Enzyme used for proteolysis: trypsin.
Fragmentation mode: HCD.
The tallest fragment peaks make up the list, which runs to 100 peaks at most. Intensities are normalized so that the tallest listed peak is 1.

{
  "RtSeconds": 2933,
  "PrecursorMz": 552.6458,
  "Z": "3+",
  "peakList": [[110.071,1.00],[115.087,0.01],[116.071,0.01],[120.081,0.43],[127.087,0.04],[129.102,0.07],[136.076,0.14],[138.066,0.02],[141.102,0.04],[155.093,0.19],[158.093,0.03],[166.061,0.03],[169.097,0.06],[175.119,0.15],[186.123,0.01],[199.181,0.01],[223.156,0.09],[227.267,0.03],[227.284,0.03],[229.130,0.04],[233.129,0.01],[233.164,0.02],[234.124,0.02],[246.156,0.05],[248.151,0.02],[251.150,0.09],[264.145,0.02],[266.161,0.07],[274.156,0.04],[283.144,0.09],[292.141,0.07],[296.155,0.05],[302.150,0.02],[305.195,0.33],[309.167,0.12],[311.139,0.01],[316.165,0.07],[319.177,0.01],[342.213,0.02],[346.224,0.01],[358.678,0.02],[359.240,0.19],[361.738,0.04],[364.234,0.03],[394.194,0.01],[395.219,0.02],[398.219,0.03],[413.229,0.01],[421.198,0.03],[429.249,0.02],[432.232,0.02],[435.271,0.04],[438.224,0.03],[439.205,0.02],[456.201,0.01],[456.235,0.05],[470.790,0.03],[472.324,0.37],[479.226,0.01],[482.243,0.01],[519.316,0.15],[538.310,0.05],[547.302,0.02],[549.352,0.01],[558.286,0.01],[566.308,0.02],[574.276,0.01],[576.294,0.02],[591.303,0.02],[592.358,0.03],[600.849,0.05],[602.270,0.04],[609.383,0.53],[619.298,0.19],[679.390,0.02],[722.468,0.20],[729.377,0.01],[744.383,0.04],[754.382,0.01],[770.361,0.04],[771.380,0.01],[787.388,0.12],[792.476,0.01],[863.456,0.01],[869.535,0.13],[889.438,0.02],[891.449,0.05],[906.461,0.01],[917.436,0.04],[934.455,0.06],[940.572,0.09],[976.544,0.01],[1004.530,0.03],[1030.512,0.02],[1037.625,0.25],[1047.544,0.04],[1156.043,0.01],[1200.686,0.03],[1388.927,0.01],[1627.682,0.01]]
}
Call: (+43.01)-HKFYPAFIHILAR
Reliability: 70%
Also possible: HK(+43.01)FYPAFIHILAR (20%)
Same sequence; the site is what is uncertain.
Measured neutral mass: 1654.916 Da
Matched peaks for the leading candidate: imm H 110.07; y5+ 609.38; imm F 120.08; y4+ 472.32; y5++ 305.20; y9+ 1037.63; y6+ 722.47; b4+ 619.30; y3+ 359.24; y9++ 519.32; y1+ 175.12; imm Y 136.08; y7+ 869.54; b6+ 787.39; b2+ 309.17; y8+ 940.57; int. FY-CO 283.14; int. IH 251.15; int. IH-CO 223.16; int. PAF 316.17; b2-NH3+ 292.14; b7+ 934.46; int. PA 169.10; b3+ 456.24; y10++ 600.85; y2+ 246.16; b4-NH3+ 602.27; y7++ 435.27; b8+ 1047.54; b7-NH3+ 917.44; int. PA-CO 141.10; y6++ 361.74; y2-NH3+ 229.13; b6-NH3+ 770.36; y10+ 1200.69; int. FIH 398.22; y8++ 470.79; y1-NH3+ 158.09; int. IHI 364.23; y5-NH3+ 592.36; b3-H2O+ 438.22; y3-NH3+ 342.21; a4+ 591.30; b8-NH3+ 1030.51; b5++ 358.68; int. PAFI 429.25; int. PAFIHI 679.39; int. PAFIH 566.31; b3-NH3+ 439.21; int. FY 311.14; int. FYPA 479.23; a7+ 906.46; b6++ 394.19